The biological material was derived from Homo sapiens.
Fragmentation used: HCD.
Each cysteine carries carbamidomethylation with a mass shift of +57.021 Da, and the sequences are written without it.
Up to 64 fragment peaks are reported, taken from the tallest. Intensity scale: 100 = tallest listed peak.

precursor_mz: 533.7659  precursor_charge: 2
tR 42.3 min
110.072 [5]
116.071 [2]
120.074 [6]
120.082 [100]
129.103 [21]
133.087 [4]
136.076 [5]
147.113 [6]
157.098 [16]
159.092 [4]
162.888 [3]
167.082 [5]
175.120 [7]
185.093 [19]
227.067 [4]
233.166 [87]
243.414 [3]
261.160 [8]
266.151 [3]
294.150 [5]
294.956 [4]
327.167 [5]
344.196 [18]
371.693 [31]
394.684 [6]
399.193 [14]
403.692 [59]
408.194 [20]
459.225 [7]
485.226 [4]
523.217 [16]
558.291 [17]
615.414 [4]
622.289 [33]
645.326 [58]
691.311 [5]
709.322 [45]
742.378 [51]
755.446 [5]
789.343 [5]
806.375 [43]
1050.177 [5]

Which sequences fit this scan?
FLPSVDNM(+15.99)K (almost certain)

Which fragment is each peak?
120.082 imm(F)
129.103 y1-18
147.113 y1
157.098 PS-28 internal
167.082 PS-18 internal
185.093 PS internal
233.166 a2
261.160 b2
294.150 y2
344.196 y3-64
371.693 y7-64^2
394.684 y7-18^2
403.692 y7^2
408.194 y3
459.225 y4-64
523.217 y4
558.291 y5-64
622.289 y5
645.326 y6-64
691.311 y6-18
709.322 y6
742.378 y7-64
789.343 y7-17
806.375 y7

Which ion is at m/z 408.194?
You are looking at y3 at m/z 408.194, which corresponds to the last 3 residues (NMK), charge 1+.

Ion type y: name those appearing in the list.
y1, y2, y3, y4, y5, y6 and y7.

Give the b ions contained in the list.
b2.

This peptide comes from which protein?
VIP36-like protein (LMAN2L, Q9H0V9), residues 290 to 298.